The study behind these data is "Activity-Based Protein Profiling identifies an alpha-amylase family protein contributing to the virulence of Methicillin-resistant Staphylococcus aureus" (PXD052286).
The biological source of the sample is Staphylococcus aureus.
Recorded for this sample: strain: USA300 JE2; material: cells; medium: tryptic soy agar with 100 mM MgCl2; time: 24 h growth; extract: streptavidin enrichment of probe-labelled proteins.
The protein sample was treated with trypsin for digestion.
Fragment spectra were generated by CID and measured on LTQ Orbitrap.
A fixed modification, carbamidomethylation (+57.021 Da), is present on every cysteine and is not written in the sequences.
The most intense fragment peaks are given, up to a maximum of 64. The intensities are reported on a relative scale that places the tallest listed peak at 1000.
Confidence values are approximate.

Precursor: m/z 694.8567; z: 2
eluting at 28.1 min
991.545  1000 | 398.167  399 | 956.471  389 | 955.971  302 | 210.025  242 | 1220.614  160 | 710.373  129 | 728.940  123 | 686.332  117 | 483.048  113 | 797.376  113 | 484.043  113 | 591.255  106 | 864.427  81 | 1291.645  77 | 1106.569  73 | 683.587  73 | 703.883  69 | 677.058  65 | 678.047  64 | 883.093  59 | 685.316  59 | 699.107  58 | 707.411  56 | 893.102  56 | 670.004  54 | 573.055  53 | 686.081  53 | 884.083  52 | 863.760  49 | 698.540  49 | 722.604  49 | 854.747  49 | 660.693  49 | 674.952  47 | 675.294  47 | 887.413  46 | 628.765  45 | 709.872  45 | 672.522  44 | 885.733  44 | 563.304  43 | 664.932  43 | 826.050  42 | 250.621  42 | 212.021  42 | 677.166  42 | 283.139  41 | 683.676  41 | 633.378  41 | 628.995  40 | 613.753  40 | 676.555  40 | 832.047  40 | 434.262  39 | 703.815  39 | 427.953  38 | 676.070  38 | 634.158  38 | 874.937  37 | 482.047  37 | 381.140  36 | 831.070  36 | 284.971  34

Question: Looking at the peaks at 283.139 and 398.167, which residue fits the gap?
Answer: The interval measures 115.028 and matches aspartate (D), residue mass 115.027.

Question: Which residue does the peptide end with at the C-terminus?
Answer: K, lysine.

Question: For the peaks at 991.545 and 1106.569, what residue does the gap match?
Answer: The gap equals 115.024 and corresponds to aspartate (D), which has a residue mass of 115.027.

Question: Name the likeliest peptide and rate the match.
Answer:
1) PANDPALFESTVK	very high, 99%

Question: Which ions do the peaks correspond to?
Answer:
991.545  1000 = y9 | 398.167  399 = b4 | 956.471  389 = unassigned | 955.971  302 = unassigned | 210.025  242 = unassigned | 1220.614  160 = y11 | 710.373  129 = y6 | 728.940  123 = unassigned | 686.332  117 = prec-NH3++ | 483.048  113 = unassigned | 797.376  113 = unassigned | 484.043  113 = unassigned | 591.255  106 = unassigned | 864.427  81 = unassigned | 1291.645  77 = y12 | 1106.569  73 = y10 | 683.587  73 = unassigned | 703.883  69 = unassigned | 677.058  65 = unassigned | 678.047  64 = unassigned | 883.093  59 = unassigned | 685.316  59 = unassigned | 699.107  58 = unassigned | 707.411  56 = unassigned | 893.102  56 = unassigned | 670.004  54 = unassigned | 573.055  53 = unassigned | 686.081  53 = unassigned | 884.083  52 = unassigned | 863.760  49 = unassigned | 698.540  49 = unassigned | 722.604  49 = unassigned | 854.747  49 = unassigned | 660.693  49 = unassigned | 674.952  47 = unassigned | 675.294  47 = unassigned | 887.413  46 = unassigned | 628.765  45 = unassigned | 709.872  45 = unassigned | 672.522  44 = unassigned | 885.733  44 = unassigned | 563.304  43 = y5 | 664.932  43 = unassigned | 826.050  42 = unassigned | 250.621  42 = unassigned | 212.021  42 = unassigned | 677.166  42 = unassigned | 283.139  41 = b3 | 683.676  41 = unassigned | 633.378  41 = unassigned | 628.995  40 = unassigned | 613.753  40 = unassigned | 676.555  40 = unassigned | 832.047  40 = unassigned | 434.262  39 = y4 | 703.815  39 = unassigned | 427.953  38 = unassigned | 676.070  38 = unassigned | 634.158  38 = unassigned | 874.937  37 = unassigned | 482.047  37 = unassigned | 381.140  36 = b4-NH3 | 831.070  36 = unassigned | 284.971  34 = unassigned

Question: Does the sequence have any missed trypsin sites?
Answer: No missed cleavages.

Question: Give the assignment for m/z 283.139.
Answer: The ion at m/z 283.139 is b3, corresponding to the first 3 residues (PAN), charge 1+.

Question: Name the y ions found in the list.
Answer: y4, y5, y6, y9, y10, y11 and y12.

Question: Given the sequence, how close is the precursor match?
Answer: The m/z calculates to 694.8564, so the error is +0.4 ppm.